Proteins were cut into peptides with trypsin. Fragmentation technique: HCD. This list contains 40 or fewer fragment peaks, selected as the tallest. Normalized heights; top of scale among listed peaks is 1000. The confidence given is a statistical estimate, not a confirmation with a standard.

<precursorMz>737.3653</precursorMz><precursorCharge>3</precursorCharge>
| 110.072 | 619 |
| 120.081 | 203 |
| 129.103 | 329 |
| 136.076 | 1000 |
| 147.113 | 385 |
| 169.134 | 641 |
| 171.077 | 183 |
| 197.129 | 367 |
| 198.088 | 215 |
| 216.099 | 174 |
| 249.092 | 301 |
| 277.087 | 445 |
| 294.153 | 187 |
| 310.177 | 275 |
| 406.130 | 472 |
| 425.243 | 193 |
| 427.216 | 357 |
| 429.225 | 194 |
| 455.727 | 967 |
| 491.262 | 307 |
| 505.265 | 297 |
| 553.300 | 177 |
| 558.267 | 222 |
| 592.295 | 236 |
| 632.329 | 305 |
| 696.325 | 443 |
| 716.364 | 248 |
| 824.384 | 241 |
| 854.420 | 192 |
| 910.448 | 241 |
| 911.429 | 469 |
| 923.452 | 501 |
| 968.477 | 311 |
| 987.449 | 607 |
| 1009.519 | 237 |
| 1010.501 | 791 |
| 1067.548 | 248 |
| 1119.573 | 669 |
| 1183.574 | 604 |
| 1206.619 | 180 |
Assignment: QSLLEYHGVPVYQSM[Oxidation]DSLK 90%
Elemental formula: C98H152N24O32S; Error: +0.7 ppm; Matched intensity: 76%; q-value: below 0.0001; Residues the ladder does not order: Q1-S2, L3-V9, P10-V11, S14-L18
Peak annotations: 136.08 -> imm(Y) | 455.73 -> b8-H2O(2+) | 1010.50 -> b9-NH3 | 1119.57 -> y10-CH4SO | 169.13 -> int(VP-CO) | 110.07 -> imm(H) | 987.45 -> y8 | 1183.57 -> y10 | 923.45 -> y8-CH4SO | 911.43 -> b8-NH3 | 696.33 -> y6 | 147.11 -> y1 | 197.13 -> int(VP) | 427.22 -> b7-H2O(2+) | 129.10 -> y1-H2O | 632.33 -> y6-CH4SO | 505.27 -> b9-H2O(2+) | 716.36 -> b6-H2O | 824.38 -> y7 | 910.45 -> b8-H2O | 1009.52 -> b9-H2O | 592.30 -> y10(2+) | 198.09 -> b2-H2O | 425.24 -> b4-NH3 | 1206.62 -> b11-NH3 | 553.30 -> b5-H2O | 216.10 -> b2